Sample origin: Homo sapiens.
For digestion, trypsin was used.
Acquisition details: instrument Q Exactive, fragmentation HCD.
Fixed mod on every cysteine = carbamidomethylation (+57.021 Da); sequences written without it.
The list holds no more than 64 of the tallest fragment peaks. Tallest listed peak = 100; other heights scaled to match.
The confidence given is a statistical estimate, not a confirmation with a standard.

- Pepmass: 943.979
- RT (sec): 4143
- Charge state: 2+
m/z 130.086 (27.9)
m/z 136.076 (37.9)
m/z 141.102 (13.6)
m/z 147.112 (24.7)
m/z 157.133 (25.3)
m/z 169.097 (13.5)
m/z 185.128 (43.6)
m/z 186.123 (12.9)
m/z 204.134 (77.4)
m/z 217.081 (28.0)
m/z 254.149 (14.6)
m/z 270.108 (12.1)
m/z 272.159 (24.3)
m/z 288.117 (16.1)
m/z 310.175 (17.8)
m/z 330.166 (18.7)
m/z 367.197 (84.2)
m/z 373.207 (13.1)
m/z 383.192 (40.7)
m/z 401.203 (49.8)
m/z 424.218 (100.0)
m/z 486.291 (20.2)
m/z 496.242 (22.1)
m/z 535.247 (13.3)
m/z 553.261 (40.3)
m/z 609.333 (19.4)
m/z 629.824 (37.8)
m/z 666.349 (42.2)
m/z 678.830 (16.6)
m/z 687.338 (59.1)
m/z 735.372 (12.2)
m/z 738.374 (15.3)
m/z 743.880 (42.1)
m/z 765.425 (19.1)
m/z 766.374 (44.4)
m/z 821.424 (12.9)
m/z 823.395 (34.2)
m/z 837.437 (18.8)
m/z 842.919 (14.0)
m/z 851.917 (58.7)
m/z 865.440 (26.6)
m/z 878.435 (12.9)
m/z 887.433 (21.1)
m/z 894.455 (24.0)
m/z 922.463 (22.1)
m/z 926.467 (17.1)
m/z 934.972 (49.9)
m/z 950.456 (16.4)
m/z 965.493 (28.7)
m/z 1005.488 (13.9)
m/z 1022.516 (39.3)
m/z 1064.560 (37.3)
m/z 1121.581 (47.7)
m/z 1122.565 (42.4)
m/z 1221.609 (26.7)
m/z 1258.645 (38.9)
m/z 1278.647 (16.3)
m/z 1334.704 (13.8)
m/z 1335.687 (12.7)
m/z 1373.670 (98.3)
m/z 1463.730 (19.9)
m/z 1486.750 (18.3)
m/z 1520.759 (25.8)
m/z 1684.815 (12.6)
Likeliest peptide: no peptide assigned
Neutral mass: 1885.943 Da